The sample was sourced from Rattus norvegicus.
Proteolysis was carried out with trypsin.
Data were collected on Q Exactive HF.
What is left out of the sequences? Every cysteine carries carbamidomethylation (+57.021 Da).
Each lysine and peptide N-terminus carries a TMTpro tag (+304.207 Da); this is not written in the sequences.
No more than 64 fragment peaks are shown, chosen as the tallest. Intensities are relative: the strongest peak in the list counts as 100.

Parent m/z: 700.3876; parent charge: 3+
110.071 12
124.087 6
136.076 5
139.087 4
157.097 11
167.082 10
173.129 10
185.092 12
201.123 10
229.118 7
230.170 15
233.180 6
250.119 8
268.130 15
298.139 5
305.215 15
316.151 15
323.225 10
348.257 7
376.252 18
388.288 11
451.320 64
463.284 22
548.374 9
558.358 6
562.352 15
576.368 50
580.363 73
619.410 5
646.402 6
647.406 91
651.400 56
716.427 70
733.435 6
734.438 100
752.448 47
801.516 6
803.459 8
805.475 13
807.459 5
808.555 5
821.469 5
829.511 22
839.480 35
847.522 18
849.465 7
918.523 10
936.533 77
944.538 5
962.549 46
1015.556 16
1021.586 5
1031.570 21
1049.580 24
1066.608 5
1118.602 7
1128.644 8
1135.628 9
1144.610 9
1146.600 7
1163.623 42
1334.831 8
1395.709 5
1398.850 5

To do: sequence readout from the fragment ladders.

The precursor at m/z 700.3876, charge 3+, has a neutral mass of 2098.141 Da.

Take water plus a proton (19.018) as the start and read the y series from the C-terminus:
y1 451.320: +432.302 = K(+304.21)
y2 580.363: +129.043 = E
y3 651.400: +71.037 = A
y4 752.448: +101.048 = T
y5 839.480: +87.032 = S
y6 936.533: +97.053 = P
How far from the last y ion to MH+? 1162.62 = an unresolved gap

b ladder, read from the N-terminal end, beginning with a proton (1.007):
b1 376.252: +375.245 = A with the terminal +304.21
b2 463.284: +87.032 = S
b3 576.368: +113.084 = L/I
b4 647.406: +71.038 = A
b5 734.438: +87.032 = S
b6 847.522: +113.084 = L/I
b7 962.549: +115.027 = D
b8 1049.580: +87.031 = S
b9 1163.623: +114.043 = N

It matches ASLASLDSNPSTAEK, which is 2098.140 Da by calculation. Telling L from I takes more than these masses.

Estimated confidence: 99%
Explained peaks: y1 (451.320) | y2 (580.363) | y3 (651.400) | y4 (752.448) | y5 (839.480) | y6 (936.533) | b1 (376.252) | b2 (463.284) | b3 (576.368) | b4 (647.406) | b5 (734.438) | b6 (847.522) | b7 (962.549) | b8 (1049.580) | b9 (1163.623) | y2-18 (562.352) | y5-18 (821.469) | y6-18 (918.523) | b3-18 (558.358) | b5-18 (716.427) | b6-18 (829.511) | b7-18 (944.538) | b8-18 (1031.570) | b9-17 (1146.600) | a1 (348.257) | a3 (548.374) | a4 (619.410) | a8 (1021.586) | a9 (1135.628) | internal-PS-28 (157.097) | internal-PS-18 (167.082) | internal-SL-28 (173.129) | internal-PS (185.092) | internal-SL (201.123) | internal-LD (229.118) | internal-SLD-18 (298.139) | internal-SLD (316.151) | tag ion (305.215)